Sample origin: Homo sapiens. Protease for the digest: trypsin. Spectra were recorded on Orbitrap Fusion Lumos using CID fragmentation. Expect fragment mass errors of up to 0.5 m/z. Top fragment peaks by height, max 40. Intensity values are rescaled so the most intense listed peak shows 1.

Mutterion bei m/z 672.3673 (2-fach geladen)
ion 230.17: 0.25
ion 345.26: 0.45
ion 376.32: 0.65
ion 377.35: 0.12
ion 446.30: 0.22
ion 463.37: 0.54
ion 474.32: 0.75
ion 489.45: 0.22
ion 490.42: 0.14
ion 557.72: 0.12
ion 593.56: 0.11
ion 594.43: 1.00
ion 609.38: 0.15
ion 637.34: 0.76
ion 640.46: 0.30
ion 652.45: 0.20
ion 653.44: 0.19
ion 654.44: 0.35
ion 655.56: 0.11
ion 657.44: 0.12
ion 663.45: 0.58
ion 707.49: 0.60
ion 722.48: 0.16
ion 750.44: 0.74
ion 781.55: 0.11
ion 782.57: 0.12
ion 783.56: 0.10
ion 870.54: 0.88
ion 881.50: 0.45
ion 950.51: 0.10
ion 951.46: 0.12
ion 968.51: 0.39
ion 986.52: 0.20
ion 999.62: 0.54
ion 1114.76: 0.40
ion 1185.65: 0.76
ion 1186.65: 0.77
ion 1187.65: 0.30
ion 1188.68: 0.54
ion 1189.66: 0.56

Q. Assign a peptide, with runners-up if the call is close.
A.
1. (+229.16)-DEYIMSK(+229.16), 0.99

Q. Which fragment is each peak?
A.
y1	376.32
y2	463.37
y3	594.43
y4	707.49
y5	870.54
y6	999.62
b1	345.26
b2	474.32
b3	637.34
b4	750.44
b5	881.50
b6	968.51
b6-H2O	950.51
a3	609.38
a4	722.48
a2 or y2-NH3	446.30
parent-H2O++	663.45
y1 13C	377.35

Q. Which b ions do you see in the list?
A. b1, b2, b3, b4, b5 and b6.

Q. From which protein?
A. Serine/threonine-protein kinase Chk2 (CHEK2, O96017), residues 218 to 224.

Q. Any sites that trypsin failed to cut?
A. No site was missed.

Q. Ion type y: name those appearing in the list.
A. y1, y2, y3, y4, y5 and y6.